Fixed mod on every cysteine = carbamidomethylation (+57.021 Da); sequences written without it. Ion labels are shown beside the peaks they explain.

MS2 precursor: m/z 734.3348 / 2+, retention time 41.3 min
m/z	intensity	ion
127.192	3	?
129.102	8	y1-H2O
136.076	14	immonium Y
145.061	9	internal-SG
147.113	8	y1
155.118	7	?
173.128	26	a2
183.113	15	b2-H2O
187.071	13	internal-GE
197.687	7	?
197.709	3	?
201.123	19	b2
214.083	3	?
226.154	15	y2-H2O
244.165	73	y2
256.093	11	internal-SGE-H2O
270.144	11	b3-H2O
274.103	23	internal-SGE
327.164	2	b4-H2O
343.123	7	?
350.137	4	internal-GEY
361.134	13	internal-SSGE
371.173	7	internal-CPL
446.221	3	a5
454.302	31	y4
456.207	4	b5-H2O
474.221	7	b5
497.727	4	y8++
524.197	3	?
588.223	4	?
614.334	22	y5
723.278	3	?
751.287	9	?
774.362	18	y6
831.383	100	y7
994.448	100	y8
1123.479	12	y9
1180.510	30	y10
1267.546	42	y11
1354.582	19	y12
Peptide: LSSGEYGCCPLPK (confidence 0.99)
Formula: C62H98N16O21S2
Theoretical neutral mass: 1466.6534 Da
Mass error: +1.1 ppm
Bond coverage: 11 of 12

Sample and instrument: enzyme=trypsin. Dissociation method: HCD.